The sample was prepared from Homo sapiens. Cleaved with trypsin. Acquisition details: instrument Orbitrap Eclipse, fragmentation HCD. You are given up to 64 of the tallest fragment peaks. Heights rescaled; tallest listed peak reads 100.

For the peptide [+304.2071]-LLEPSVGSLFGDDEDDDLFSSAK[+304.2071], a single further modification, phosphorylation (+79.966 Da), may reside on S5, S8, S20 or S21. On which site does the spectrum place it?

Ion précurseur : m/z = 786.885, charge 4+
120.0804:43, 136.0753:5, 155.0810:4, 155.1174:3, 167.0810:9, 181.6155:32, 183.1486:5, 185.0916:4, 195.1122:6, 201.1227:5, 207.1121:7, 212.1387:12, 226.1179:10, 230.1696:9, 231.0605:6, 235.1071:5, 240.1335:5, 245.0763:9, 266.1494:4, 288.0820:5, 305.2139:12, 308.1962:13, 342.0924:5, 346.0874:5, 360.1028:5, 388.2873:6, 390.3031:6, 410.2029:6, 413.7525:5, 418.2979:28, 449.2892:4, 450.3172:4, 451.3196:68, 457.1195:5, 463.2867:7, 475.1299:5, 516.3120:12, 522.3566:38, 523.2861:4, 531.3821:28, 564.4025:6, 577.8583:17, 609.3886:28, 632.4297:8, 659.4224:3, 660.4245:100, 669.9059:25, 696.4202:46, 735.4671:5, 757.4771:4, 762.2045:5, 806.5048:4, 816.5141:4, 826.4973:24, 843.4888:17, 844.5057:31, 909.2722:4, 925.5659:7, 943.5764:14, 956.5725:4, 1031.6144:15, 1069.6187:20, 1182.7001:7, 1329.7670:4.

What is seen for b(5) at 844.5057 and b(6) at 943.5764 fits S8 and does not fit S5. A fit to y(4) at 696.4202, y(5) at 843.4888 and y(6) at 956.5725 is obtained with S8 and not with S20. Agreement with y(3) at 609.3886, y(4) at 696.4202 and y(5) at 843.4888 is found for S8 but not for S21. The modification resides on S8; written in full, [+304.2071]-LLEPSVGS[+79.9663]LFGDDEDDDLFSSAK[+304.2071].

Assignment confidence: 0.95
Ions assigned:
mz,ion
451.3196,y(1) +K[+304.2071]
522.3566,y(2) +A
609.3886,y(3) +S
696.4202,y(4) +S
843.4888,y(5) +F
956.5725,y(6) +L
418.2979,b(1) +[+304.2071]-L
531.3821,b(2) +L
660.4245,b(3) +E
757.4771,b(4) +P
844.5057,b(5) +S
943.5764,b(6) +V
826.4973,b(5)-H2O
925.5659,b(6)-H2O
1069.6187,b(8)-H3PO4
1182.7001,b(9)-H3PO4
1329.7670,b(10)-H3PO4
390.3031,a(1)
632.4297,a(3)
816.5141,a(5)
167.0810,internal-PS-H2O
185.0916,internal-PS
207.1121,internal-FS-CO
231.0605,internal-DD
235.1071,internal-FS
245.0763,internal-DE
288.0820,internal-GDD
342.0924,internal-DDE-H2O
346.0874,internal-DDD
360.1028,internal-DDE
475.1299,internal-DDED
120.0804,imm F
305.2139,whole tag